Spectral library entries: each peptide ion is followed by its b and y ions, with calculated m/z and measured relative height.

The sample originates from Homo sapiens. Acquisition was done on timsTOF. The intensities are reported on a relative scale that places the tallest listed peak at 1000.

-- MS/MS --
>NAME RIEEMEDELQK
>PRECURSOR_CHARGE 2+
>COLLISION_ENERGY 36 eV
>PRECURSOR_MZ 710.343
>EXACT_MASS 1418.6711
ProductMz, INTENSITY, Annotation
270.19, 990, b2
388.26, 1000, y3
528.28, 495, b4
632.33, 200, y5
659.32, 324, b5
788.36, 581, b6
903.39, 647, b7
1021.45, 514, y8
1032.43, 505, b8
1145.51, 362, b9

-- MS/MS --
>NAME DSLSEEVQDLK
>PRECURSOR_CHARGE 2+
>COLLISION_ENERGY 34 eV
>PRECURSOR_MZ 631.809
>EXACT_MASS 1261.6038
ProductMz, INTENSITY, Annotation
375.22, 1000, y3
503.28, 544, y4
602.35, 881, y5
661.27, 119, b6
731.39, 782, y6
760.34, 634, b7
860.44, 89, y7
947.47, 614, y8
1060.55, 802, y9

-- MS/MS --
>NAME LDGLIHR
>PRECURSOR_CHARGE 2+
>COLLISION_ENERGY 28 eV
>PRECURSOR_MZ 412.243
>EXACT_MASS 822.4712
ProductMz, INTENSITY, Annotation
286.14, 575, b3
312.18, 521, y2
425.26, 617, y3
512.31, 180, b5
538.35, 317, y4
595.37, 641, y5
649.37, 156, b6
710.39, 1000, y6

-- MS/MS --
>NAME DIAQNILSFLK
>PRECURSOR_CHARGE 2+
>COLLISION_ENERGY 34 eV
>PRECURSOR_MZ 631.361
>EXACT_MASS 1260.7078
ProductMz, INTENSITY, Annotation
229.12, 1000, b2
260.20, 505, y2
300.16, 758, b3
407.27, 716, y3
428.21, 200, b4
494.30, 737, y4
542.26, 631, b5
607.38, 769, y5
720.47, 600, y6
834.51, 495, y7
962.57, 537, y8
1033.60, 832, y9

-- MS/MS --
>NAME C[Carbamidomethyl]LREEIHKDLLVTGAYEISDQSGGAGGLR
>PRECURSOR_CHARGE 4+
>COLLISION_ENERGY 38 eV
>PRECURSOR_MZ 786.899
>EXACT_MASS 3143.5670
ProductMz, INTENSITY, Annotation
402.25, 219, y4
473.28, 171, y5
502.74, 329, y11^2
530.30, 576, y6
559.28, 519, y12^2
587.33, 1000, y7
647.83, 395, b10^2
674.36, 609, y8
688.31, 295, b5
704.37, 752, b11^2
705.34, 419, y14^2
753.91, 262, b12^2
801.39, 129, b6
802.42, 219, y9
804.43, 310, b13^2
832.94, 300, b14^2
868.46, 567, b15^2
917.44, 438, y10
938.45, 186, b7
949.99, 543, b16^2
1004.48, 243, y11
1014.51, 338, b17^2
1066.55, 414, b8
1071.06, 286, b18^2
1114.57, 233, b19^2
1117.56, 229, y12
1236.12, 176, b21^2
1246.60, 90, y13

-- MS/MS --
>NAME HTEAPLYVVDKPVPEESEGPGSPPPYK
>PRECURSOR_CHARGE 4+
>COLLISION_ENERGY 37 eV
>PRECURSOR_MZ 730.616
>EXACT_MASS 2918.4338
ProductMz, INTENSITY, Annotation
310.18, 669, y2
368.16, 442, b3
406.70, 736, b7^2
407.23, 613, y3
421.72, 503, y8^2
439.19, 1000, b4
456.23, 399, b8^2
504.28, 577, y4
601.33, 497, y5
649.33, 491, b6
688.37, 374, y6
725.39, 454, b13^2
745.39, 337, y7
812.39, 607, b7
838.44, 521, b15^2
842.44, 374, y8
899.46, 804, y9
902.96, 417, b16^2
911.46, 479, b8
1010.53, 135, b9
1028.50, 368, y10
1039.51, 325, b19^2
1115.54, 368, y11
1116.54, 319, b21^2
1125.56, 485, b10
1253.65, 166, b11
1350.71, 386, b12

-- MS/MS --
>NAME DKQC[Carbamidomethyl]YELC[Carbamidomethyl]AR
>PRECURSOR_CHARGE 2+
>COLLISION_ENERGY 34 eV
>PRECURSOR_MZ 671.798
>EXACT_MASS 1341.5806
ProductMz, INTENSITY, Annotation
244.13, 165, b2
372.19, 735, b3
406.19, 1000, y3
519.27, 587, y4
532.22, 471, b4
648.31, 421, y5
695.28, 455, b5
811.38, 735, y6
971.41, 636, y7

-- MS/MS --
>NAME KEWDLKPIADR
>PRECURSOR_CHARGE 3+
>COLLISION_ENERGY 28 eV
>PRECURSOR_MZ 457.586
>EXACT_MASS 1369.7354
ProductMz, INTENSITY, Annotation
290.15, 253, y2
361.18, 797, y3
474.27, 237, y4
557.31, 353, y9^2
559.25, 340, b4
571.32, 1000, y5
699.41, 112, y6
800.43, 187, b6
812.50, 232, y7
927.53, 286, y8

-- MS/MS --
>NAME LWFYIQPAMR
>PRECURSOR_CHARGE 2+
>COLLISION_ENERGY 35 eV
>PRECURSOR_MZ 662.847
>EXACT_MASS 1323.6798
ProductMz, INTENSITY, Annotation
300.17, 630, b2
447.24, 558, b3
474.25, 1000, y4
602.31, 210, y5
610.30, 685, b4
715.39, 619, y6
723.39, 354, b5
878.46, 254, y7
1025.52, 625, y8
1150.58, 155, b9
1211.60, 271, y9

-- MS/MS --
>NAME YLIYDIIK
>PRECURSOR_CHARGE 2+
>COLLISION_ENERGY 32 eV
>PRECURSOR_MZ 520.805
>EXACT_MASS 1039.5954
ProductMz, INTENSITY, Annotation
260.20, 980, y2
277.15, 238, b2
488.31, 1000, y4
651.37, 317, y5
764.46, 535, y6
877.54, 822, y7

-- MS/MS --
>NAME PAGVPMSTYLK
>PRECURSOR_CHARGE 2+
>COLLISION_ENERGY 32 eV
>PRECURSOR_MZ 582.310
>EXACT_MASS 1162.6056
ProductMz, INTENSITY, Annotation
226.12, 448, b3
325.19, 288, b4
422.24, 79, b5
423.26, 91, y3
524.31, 182, y4
611.34, 185, y5
640.31, 158, b7
741.36, 312, b8
742.38, 27, y6
839.43, 1000, y7
938.50, 127, y8
995.52, 155, y9
1066.56, 97, y10